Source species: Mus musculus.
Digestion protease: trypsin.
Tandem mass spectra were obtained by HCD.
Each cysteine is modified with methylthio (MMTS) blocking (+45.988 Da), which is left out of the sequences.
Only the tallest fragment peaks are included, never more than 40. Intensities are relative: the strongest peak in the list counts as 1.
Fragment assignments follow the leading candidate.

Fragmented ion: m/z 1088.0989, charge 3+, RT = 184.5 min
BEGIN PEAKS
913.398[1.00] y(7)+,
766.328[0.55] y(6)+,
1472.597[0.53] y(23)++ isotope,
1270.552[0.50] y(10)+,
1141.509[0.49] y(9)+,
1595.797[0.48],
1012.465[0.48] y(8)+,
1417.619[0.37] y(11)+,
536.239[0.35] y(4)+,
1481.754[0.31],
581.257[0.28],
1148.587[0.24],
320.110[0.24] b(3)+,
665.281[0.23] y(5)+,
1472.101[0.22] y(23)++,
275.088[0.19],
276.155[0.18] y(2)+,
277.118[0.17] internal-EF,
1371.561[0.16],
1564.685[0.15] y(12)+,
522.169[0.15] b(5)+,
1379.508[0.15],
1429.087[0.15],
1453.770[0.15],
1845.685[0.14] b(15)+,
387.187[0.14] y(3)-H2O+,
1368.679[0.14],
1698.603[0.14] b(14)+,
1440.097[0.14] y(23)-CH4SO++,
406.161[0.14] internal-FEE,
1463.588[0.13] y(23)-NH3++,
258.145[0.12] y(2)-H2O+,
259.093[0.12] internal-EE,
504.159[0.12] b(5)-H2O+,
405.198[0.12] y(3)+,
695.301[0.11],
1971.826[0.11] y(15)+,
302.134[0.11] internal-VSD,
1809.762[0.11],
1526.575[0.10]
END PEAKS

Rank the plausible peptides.
CAVSDVEM[Oxidation]QEHYDEFFEEVFTEMEEK
Match confidence: 0.99

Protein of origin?
Splicing factor U2AF 35 kDa subunit (U2af1, Q9D883), residues 67 to 92.

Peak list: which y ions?
y2, y3, y4, y5, y6, y7, y8, y9, y10, y11, y12, y15 and y23.